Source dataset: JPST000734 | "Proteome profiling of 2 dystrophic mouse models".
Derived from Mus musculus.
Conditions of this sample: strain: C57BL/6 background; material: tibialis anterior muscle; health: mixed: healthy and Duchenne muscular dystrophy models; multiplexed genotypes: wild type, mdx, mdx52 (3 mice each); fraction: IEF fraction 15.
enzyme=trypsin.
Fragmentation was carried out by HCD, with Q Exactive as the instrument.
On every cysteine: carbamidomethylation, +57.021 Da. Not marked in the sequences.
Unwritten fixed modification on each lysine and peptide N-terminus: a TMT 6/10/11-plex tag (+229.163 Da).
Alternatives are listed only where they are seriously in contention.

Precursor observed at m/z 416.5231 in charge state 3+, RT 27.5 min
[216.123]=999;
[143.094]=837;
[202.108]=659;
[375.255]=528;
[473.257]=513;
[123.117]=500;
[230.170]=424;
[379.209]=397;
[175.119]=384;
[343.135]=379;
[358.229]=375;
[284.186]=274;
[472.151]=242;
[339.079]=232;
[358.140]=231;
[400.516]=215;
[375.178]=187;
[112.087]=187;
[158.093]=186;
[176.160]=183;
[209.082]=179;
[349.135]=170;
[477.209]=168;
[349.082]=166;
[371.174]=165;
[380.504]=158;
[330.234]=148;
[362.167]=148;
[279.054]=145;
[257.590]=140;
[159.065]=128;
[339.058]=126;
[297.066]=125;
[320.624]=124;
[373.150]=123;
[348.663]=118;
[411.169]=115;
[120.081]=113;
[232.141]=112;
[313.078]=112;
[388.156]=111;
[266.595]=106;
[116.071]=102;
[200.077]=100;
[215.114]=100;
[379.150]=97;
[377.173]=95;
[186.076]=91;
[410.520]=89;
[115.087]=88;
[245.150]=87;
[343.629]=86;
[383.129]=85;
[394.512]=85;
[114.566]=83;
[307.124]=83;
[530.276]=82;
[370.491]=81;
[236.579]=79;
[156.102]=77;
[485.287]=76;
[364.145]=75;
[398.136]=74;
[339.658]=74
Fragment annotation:
  175.119 y1 +R
  232.141 y2 +G
  379.209 y3 +F
  266.595 y4^2 +D[+37.9469]
  388.156 y7^2 +GSV
  358.229 b1 +Q
  473.257 b2 +D
  530.276 b3 +G
  158.093 y1-NH3
  215.114 y2-NH3
  257.590 y4-H2O^2
  307.124 y5-H2O^2
  379.150 y7-H2O^2
  330.234 a1
  410.520 precursor-H2O^3
  112.087 Imm-R-NH3
  120.081 Imm-F
  230.170 intact tag
Suggested sequence: QDGSVDFGR with a calcium ion in place of two protons (+37.947 Da); the site is not settled (prob. 0.90)
Protein: Fibrinogen beta chain (Fgb, Q8K0E8)
Position in protein: 276-284
Protein's organism: Mus musculus